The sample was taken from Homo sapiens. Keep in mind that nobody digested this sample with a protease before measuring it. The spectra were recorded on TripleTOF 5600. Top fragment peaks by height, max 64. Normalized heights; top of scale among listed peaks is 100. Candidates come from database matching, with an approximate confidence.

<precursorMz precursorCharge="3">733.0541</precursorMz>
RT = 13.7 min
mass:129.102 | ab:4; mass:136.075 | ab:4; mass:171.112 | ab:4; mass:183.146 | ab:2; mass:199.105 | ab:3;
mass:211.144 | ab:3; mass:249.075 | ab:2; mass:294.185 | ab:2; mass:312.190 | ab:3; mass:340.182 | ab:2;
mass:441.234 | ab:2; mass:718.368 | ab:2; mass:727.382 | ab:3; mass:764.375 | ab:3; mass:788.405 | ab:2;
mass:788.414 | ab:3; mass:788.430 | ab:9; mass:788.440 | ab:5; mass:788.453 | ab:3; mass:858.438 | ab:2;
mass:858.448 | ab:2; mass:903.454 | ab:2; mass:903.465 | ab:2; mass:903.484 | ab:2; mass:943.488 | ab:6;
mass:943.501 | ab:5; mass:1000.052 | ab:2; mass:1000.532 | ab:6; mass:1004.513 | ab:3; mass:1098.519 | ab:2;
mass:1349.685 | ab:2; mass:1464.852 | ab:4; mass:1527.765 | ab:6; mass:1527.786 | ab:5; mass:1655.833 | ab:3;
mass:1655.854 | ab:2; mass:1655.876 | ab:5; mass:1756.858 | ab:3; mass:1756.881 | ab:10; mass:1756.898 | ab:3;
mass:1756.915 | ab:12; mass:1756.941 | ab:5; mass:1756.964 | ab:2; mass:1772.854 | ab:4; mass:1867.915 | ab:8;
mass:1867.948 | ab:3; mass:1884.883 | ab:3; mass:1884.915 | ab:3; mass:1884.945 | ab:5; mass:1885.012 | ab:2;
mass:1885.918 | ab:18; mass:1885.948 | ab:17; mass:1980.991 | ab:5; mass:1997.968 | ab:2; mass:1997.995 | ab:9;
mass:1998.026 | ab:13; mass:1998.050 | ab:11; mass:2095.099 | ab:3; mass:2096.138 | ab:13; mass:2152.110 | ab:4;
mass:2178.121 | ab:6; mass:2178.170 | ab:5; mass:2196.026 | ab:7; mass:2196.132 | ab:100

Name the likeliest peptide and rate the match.
TPLETKGRFYTDSNGREIL [99%]

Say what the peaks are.
y16	1885.948
y18	2096.138
y7	788.430
y16-H2O	1867.915
y13	1527.765
y16 2+	943.488
y17-H2O	1980.991
a2	171.112
imm Y	136.075
y15	1756.898
b7	727.382
b2	199.105
y9	1004.513
b3	312.190
y13 2+	764.375
y8	903.454
y14	1655.854
b4	441.234
internal-PLE	340.182
y17 2+	1000.052
y5 2+	294.185

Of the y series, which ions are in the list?
y5, y7, y8, y9, y13, y14, y15, y16, y17 and y18.

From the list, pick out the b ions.
b2, b3, b4 and b7.

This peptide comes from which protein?
Lysosomal alpha-mannosidase (MAN2B1, O00754), residues 735 to 753.